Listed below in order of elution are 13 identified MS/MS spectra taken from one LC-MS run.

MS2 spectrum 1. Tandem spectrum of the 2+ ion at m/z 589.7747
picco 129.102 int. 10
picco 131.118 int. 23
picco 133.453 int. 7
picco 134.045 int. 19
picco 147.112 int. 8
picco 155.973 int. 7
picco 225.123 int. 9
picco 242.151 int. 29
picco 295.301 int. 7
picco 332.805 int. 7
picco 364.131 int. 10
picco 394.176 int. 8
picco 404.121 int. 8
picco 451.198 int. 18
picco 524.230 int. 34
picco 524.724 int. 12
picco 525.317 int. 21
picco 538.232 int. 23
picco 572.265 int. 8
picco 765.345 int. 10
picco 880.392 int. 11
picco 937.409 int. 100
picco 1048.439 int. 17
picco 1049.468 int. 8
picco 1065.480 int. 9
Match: IQGDNLSGSC(cam)K (0.99)
Mass error: -4.1 ppm; Matched intensity: 68%; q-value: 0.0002
Assignments:
ion	m/z
y1-H2O	129.102
y1	147.112
b2-NH3	225.123
b2	242.151
y3	394.176
y4	451.198
y10-H2O^2	524.230
y10-NH3^2	524.724
y5	538.232
y8	880.392
y9	937.409
y10-NH3	1048.439
y10	1065.480

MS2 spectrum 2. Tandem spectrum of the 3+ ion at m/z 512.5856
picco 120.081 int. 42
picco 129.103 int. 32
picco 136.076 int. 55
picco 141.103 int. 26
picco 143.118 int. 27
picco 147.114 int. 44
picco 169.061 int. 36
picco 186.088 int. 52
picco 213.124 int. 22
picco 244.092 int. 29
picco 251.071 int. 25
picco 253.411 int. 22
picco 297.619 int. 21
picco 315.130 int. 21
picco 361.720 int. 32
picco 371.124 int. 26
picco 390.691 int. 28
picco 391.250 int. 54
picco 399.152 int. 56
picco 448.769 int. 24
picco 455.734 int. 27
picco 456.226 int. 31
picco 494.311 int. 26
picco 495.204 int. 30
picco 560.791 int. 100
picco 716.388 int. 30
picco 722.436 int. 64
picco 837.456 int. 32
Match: GQETPGEDPLHLSR (0.90)
Mass error: -1.7 ppm; Matched intensity: 39%; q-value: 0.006
Assignments:
ion	m/z
b2-NH3	169.061
b2	186.088
b3	315.130
y6^2	361.720
b4-NH3	399.152
y10^2	560.791
y6	722.436
y7	837.456

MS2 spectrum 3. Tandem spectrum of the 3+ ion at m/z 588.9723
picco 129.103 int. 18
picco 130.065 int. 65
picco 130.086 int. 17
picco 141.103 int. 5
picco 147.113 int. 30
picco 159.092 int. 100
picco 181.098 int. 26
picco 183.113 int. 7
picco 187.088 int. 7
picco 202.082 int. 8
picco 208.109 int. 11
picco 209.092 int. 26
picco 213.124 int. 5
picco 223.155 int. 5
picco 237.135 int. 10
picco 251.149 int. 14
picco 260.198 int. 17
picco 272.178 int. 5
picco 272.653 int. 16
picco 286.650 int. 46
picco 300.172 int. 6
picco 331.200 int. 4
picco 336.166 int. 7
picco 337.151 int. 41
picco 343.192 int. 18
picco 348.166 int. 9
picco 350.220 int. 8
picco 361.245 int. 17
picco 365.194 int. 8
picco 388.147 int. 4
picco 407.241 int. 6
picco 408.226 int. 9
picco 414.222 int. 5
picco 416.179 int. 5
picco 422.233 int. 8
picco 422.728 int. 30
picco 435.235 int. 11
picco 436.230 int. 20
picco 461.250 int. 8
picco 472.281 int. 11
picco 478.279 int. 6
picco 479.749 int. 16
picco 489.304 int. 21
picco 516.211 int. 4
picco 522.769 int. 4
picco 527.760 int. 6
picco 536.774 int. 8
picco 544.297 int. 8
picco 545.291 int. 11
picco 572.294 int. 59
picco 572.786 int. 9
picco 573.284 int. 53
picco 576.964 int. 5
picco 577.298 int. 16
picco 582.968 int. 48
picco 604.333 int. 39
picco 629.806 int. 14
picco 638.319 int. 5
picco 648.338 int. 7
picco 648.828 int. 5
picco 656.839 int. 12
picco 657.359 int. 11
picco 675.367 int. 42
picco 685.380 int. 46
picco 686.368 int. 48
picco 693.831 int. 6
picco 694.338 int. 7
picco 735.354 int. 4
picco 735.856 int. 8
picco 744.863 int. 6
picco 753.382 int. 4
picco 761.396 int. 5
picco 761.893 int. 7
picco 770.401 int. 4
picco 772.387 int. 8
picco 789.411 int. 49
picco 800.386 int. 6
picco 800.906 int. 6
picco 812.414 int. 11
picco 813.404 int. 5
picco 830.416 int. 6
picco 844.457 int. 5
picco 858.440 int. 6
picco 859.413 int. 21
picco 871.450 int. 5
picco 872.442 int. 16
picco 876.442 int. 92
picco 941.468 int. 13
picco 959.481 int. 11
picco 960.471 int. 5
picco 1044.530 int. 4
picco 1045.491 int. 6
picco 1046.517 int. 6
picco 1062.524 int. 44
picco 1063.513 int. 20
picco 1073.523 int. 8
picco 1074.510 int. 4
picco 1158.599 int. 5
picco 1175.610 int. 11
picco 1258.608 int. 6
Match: QPQVHLWSNADQTLK (0.99)
Mass error: -0.2 ppm; Matched intensity: 76%; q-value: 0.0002
Assignments:
ion	m/z
y1-H2O	129.103
y1-NH3	130.086
y1	147.113
immonium W	159.092
int(SN)	202.082
b2-H2O	208.109
b2-NH3	209.092
int(HL-CO)	223.155
int(VH)	237.135
int(HL)	251.149
y2	260.198
int(LW-CO)	272.178
b5-H2O^2	286.650
int(LW)	300.172
b3-H2O	336.166
b3-NH3	337.151
b6-H2O^2	343.192
int(VHL)	350.220
y3	361.245
int(QVH)	365.194
int(SNAD)	388.147
int(ADQT)	416.179
b4-H2O	435.235
b7-H2O^2	436.230
y4-NH3	472.281
int(QVHL)	478.279
b8-H2O^2	479.749
y4	489.304
b9-H2O^2	536.774
b5-H2O	572.294
b10-NH3^2	572.786
b5-NH3	573.284
precursor-H2O^3	582.968
y5	604.333
b11-H2O^2	629.806
y11^2	656.839
y6-H2O	657.359
y6	675.367
b6-H2O	685.380
b6-NH3	686.368
b12-H2O^2	693.831
b12-H2O^2 13C	694.338
y13-H2O^2	761.396
y13-NH3^2	761.893
y13^2	770.401
y7-NH3	772.387
y7	789.411
b14-H2O^2	800.906
y8-H2O	858.440
y8-NH3	859.413
b7-H2O	871.450
b7-NH3	872.442
y8	876.442
b8-NH3	959.481
y9-NH3	1045.491
y9	1062.524
b9-NH3	1073.523
y10	1175.610
b11-H2O	1258.608

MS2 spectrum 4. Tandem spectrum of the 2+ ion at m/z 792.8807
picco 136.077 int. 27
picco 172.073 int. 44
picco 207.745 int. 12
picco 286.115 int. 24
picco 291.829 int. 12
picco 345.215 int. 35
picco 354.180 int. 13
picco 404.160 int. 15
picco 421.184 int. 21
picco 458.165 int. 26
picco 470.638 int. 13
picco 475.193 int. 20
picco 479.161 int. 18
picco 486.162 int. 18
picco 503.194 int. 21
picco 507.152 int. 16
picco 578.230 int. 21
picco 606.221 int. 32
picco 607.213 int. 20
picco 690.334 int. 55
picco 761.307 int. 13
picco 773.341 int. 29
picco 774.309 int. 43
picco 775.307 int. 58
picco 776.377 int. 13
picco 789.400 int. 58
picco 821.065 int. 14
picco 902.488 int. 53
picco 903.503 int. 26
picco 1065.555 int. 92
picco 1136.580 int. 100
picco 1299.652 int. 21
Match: GNNYAYLVTDEPTK (0.99)
Mass error: +0.1 ppm; Matched intensity: 54%; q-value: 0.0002
Assignments:
ion	m/z
immonium Y	136.077
b2	172.073
b3	286.115
y3	345.215
b5-NH3	503.194
y6	690.334
y7	789.400
y8	902.488
y9	1065.555
y10	1136.580
y11	1299.652

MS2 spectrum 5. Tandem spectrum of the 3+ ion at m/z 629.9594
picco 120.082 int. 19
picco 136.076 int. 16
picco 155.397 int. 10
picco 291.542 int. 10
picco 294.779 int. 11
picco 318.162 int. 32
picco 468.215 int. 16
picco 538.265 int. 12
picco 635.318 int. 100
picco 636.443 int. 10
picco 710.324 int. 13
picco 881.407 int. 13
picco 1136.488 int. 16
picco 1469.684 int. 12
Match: NMHDVIGNDGTVPSEFR (0.90)
Mass error: -0.9 ppm; Matched intensity: 61%; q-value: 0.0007
Assignments:
ion	m/z
immonium F	120.082
y5^2	318.162
y4	538.265
y5	635.318
b11-H2O	1136.488

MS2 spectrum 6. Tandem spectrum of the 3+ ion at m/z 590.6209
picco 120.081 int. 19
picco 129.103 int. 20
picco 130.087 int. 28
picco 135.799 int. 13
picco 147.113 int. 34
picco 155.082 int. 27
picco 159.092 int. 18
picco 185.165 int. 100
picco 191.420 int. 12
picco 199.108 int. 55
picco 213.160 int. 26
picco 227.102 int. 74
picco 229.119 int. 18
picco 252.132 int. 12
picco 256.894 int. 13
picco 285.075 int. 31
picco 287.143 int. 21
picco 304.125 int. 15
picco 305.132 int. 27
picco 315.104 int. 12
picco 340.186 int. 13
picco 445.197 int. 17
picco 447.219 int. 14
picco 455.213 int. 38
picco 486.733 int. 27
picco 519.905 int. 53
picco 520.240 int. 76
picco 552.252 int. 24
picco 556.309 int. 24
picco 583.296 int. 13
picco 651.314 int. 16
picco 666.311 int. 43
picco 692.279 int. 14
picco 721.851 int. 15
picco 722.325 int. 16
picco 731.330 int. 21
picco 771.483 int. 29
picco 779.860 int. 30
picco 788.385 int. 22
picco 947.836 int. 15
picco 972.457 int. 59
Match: VIPEIDMPSHSSSGWK (0.90)
Mass error: -2.6 ppm; Matched intensity: 50%; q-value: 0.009
Assignments:
ion	m/z
y1-H2O	129.103
y1-NH3	130.087
y1	147.113
immonium W	159.092
a2	185.165
b2	213.160
int(IPE)	340.186
int(PEID)	455.213
y9^2	486.733
y14^3	519.905
y14^3 13C	520.240
y10^2	552.252
y6	651.314
y12^2	666.311
y9	972.457

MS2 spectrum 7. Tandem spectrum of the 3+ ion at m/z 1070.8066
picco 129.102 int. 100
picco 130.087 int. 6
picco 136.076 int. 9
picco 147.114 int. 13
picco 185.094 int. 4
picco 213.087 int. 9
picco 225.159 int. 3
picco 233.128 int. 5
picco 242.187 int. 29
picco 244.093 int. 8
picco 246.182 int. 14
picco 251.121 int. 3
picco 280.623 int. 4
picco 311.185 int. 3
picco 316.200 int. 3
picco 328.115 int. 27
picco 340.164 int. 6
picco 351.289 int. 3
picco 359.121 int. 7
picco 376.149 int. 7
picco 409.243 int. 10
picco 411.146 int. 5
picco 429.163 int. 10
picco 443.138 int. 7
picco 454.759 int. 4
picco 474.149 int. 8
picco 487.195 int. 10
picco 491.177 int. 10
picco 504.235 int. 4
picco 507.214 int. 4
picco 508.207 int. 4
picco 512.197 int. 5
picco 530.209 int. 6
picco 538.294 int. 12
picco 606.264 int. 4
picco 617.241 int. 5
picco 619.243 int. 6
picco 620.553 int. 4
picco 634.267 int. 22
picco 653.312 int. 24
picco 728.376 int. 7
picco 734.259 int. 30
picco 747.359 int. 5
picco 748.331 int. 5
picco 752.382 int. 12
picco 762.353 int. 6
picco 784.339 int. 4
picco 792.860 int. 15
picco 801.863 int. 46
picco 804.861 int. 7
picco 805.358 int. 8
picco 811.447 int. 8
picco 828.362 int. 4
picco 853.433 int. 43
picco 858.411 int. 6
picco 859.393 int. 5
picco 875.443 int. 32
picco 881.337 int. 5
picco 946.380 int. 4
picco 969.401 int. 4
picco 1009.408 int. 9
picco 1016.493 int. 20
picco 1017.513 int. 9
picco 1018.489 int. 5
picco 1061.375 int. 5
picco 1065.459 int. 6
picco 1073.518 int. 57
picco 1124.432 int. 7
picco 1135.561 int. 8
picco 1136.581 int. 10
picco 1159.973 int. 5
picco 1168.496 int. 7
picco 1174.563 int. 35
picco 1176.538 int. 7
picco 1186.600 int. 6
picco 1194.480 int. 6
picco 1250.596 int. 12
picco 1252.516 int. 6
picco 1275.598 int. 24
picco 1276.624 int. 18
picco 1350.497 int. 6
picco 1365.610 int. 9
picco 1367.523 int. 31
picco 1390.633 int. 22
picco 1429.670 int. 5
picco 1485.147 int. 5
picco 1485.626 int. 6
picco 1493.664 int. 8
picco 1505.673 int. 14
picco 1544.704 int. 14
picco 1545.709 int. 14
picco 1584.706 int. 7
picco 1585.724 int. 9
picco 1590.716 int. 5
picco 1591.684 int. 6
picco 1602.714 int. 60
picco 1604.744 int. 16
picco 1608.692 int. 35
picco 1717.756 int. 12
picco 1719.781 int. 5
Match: LKPNQM(ox)FPYDDQDPDDTTGYTVDEYVK (0.99)
Mass error: -1.3 ppm; Matched intensity: 78%; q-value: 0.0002
Assignments:
ion	m/z
y1-H2O	129.102
y1-NH3	130.087
immonium Y	136.076
y1	147.114
int(DP-CO)	185.094
int(DP)	213.087
b2-NH3	225.159
b2	242.187
int(DQ)	244.093
y2	246.182
int(DPD)	328.115
int(PNQ)	340.164
int(DDQ)	359.121
int(PYD)	376.149
y3	409.243
int(PDDT)	429.163
int(DPDD)	443.138
int(DDQD)	474.149
int(PNQM(ox))	487.195
int(PYDD)	491.177
int(PDDTT)	530.209
y4	538.294
int(PNQM(ox)F)	634.267
y5	653.312
b6	728.376
int(PYDDQD)	734.259
y6	752.382
y14-H2O^2	792.860
y14^2	801.863
b13^2	804.861
b13^2 13C	805.358
b7-CH4SO	811.447
y7	853.433
b7-NH3	858.411
b7	875.443
y8	1016.493
y9	1073.518
b9	1135.561
y20-NH3^2	1159.973
y20^2	1168.496
y10	1174.563
b10	1250.596
y11	1275.598
b11	1365.610
y12	1390.633
b12-CH4SO	1429.670
y25^2	1485.147
b12	1493.664
y13	1505.673
b13-CH4SO	1544.704
b13-CH4SO 13C	1545.709
y14-H2O	1584.706
b13-H2O	1590.716
b13-NH3	1591.684
y14	1602.714
b13	1608.692
y15	1717.756

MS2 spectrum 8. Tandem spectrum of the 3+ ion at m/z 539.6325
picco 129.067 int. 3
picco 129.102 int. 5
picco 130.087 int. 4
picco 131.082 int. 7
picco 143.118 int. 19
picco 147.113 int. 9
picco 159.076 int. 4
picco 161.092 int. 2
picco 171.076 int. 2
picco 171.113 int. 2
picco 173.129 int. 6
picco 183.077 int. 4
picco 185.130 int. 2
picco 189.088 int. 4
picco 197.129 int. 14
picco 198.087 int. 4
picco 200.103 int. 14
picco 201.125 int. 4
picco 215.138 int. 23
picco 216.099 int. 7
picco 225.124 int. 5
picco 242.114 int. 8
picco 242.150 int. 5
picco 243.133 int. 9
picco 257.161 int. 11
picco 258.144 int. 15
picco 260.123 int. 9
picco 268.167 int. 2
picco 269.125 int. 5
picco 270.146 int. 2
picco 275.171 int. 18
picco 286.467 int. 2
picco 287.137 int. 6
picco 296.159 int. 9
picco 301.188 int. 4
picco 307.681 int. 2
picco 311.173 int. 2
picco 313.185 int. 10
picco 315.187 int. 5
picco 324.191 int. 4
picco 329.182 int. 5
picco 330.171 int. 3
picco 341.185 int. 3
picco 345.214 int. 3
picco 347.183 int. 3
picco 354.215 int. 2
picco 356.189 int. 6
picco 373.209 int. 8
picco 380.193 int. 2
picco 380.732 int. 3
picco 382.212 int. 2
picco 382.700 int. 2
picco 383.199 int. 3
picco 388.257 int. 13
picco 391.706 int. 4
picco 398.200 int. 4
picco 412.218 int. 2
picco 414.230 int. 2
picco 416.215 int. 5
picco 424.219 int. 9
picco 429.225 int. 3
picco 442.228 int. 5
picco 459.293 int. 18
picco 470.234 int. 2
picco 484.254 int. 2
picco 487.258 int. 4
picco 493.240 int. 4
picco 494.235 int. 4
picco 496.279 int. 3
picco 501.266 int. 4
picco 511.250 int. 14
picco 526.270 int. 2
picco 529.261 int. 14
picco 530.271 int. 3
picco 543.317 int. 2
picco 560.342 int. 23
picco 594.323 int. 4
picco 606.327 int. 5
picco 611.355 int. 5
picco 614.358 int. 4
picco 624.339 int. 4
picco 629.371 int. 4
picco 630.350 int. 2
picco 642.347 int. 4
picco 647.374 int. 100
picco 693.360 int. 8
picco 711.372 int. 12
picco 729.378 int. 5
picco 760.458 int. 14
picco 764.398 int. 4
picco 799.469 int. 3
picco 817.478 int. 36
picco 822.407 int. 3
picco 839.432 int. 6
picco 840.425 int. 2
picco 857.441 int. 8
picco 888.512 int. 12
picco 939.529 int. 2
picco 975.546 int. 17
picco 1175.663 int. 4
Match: EIAQSLSAGISTAIQK (0.99)
Mass error: -1.5 ppm; Matched intensity: 81%; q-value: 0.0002
Assignments:
ion	m/z
int(AG)	129.067
y1-H2O	129.102
y1-NH3	130.087
int(SA-CO)	131.082
int(GI-CO)	143.118
y1	147.113
int(SA)	159.076
int(ST-CO)	161.092
int(ST-H2O)	171.076
int(GI)	171.113
int(SL-CO)	173.129
int(IA)	185.130
int(ST)	189.088
int(QS-H2O)	198.087
int(AQ)	200.103
int(SL)	201.125
a2	215.138
int(QS)	216.099
b2-H2O	225.124
int(STA-H2O)	242.114
int(IQ)	242.150
b2	243.133
y2-H2O	257.161
y2-NH3	258.144
int(STA)	260.123
int(AQS-H2O)	269.125
y2	275.171
int(AQS)	287.137
b3-H2O	296.159
int(QSL-H2O)	311.173
int(IAQ)	313.185
y6-H2O^2	315.187
y6^2	324.191
int(QSL)	329.182
int(ISTA)	373.209
y7^2	380.732
y3	388.257
int(QSLS)	416.215
b4-H2O	424.219
b4	442.228
y4	459.293
a5	501.266
b5-H2O	511.250
b5	529.261
y5-NH3	543.317
y5	560.342
b6-H2O	624.339
y6-NH3	630.350
b6	642.347
y6	647.374
b7-H2O	711.372
b7	729.378
y7	760.458
y8-H2O	799.469
y8	817.478
b9-H2O	839.432
b9	857.441
y9	888.512
y10	975.546
y12	1175.663

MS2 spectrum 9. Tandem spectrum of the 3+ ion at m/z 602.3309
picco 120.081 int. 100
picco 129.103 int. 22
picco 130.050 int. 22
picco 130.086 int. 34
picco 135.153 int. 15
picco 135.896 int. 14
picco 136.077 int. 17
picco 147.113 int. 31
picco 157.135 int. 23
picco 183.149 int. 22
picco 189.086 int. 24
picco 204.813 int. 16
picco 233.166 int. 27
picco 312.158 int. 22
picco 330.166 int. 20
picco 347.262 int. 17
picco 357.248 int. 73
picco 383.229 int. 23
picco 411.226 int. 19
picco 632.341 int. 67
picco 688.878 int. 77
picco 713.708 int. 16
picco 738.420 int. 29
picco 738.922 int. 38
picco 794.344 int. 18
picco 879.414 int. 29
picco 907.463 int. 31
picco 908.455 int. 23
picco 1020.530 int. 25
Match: ESIVLLENHDNALPLK (0.90)
Mass error: -1.2 ppm; Matched intensity: 51%; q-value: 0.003
Assignments:
ion	m/z
y1-H2O	129.103
y1-NH3	130.086
y1	147.113
a2	189.086
b3-H2O	312.158
b3	330.166
y3	357.248
b4-H2O	411.226
y11^2	632.341
y12^2	688.878
y13^2	738.420
y13^2 13C	738.922

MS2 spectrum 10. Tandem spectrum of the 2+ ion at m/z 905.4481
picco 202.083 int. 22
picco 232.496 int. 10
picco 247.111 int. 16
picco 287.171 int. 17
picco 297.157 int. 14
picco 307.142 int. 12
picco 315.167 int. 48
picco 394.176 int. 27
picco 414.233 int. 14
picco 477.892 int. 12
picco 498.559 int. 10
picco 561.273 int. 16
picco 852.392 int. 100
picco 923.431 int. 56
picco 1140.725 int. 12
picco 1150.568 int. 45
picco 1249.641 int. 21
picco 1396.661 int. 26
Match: NSLVM(ox)VNIAPDFVSC(cam)K (0.99)
Mass error: +0.9 ppm; Matched intensity: 91%; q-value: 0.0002
Assignments:
ion	m/z
b2	202.083
int(VM(ox))	247.111
a3	287.171
b3-H2O	297.157
y2	307.142
b3	315.167
y3	394.176
b4	414.233
b5	561.273
y7	852.392
y8	923.431
y10	1150.568
y11	1249.641
y12	1396.661

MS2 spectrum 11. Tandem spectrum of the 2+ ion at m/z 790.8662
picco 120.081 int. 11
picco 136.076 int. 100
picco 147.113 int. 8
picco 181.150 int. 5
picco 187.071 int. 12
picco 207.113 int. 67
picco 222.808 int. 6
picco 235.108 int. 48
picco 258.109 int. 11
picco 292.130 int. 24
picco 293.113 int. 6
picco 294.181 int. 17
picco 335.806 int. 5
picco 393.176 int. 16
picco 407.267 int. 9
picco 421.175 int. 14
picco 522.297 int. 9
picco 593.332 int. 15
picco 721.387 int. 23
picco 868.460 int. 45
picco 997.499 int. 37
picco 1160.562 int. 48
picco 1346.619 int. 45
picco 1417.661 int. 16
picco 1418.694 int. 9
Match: YAGEYEFQADLFK (0.99)
Mass error: -1.0 ppm; Matched intensity: 96%; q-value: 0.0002
Assignments:
ion	m/z
immonium F	120.081
immonium Y	136.076
y1	147.113
int(GE)	187.071
a2	207.113
b2	235.108
int(AGE)	258.109
b3	292.130
int(EY)	293.113
y2	294.181
a4	393.176
y3	407.267
b4	421.175
y4	522.297
y5	593.332
y6	721.387
y7	868.460
y8	997.499
y9	1160.562
y11	1346.619
y12	1417.661

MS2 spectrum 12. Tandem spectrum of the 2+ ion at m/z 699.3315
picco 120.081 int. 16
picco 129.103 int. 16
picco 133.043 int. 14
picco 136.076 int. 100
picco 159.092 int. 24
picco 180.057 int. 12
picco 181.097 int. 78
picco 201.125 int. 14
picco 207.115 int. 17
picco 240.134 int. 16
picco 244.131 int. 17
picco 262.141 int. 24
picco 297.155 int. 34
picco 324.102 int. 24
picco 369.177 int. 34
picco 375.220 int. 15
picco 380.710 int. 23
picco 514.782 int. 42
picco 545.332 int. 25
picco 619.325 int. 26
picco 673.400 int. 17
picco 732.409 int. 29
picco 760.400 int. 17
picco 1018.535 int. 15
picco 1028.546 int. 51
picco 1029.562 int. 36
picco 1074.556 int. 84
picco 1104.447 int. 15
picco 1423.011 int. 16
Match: YC(cam)GGTWQGIIDK (0.90)
Mass error: +2.8 ppm; Matched intensity: 42%; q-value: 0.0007
Assignments:
ion	m/z
y1-H2O	129.103
immonium C(cam)	133.043
immonium Y	136.076
immonium W	159.092
y2-H2O	244.131
y2	262.141
b2	324.102
y3	375.220
y5	545.332
y6	673.400
y10	1074.556

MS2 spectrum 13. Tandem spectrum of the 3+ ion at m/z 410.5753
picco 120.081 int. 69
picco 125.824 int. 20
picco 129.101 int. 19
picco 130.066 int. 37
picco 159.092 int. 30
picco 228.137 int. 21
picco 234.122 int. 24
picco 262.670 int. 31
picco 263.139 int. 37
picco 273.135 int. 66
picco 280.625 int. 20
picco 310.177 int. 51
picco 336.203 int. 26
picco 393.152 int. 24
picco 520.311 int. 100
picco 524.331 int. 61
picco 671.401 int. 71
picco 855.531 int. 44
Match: LNFALFHVLR (0.90)
Mass error: -3.2 ppm; Matched intensity: 43%; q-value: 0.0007
Assignments:
ion	m/z
immonium F	120.081
b2	228.137
y4^2	262.670
y5^2	336.203
y4	524.331
y5	671.401
y7	855.531

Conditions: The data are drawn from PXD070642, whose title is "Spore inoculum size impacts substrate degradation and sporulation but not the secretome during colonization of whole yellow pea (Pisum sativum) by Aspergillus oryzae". The study covers Lathyrus oleraceus and Aspergillus oryzae RIB40. The study asks how spore inoculum size affects solid-state fermentation of whole yellow pea by Aspergillus oryzae, grown for 7 days. Aqueous extracts of colonized peas from different inoculum sizes were compared by secretome proteomics, alongside enzyme assays, colonization, biomass loss and sporulation. Sample conditions: material: aqueous extract of colonized pea; time: 7 days; medium: whole yellow pea (solid-state fermentation). The digestion used trypsin. Instrument = Orbitrap Exploris 480.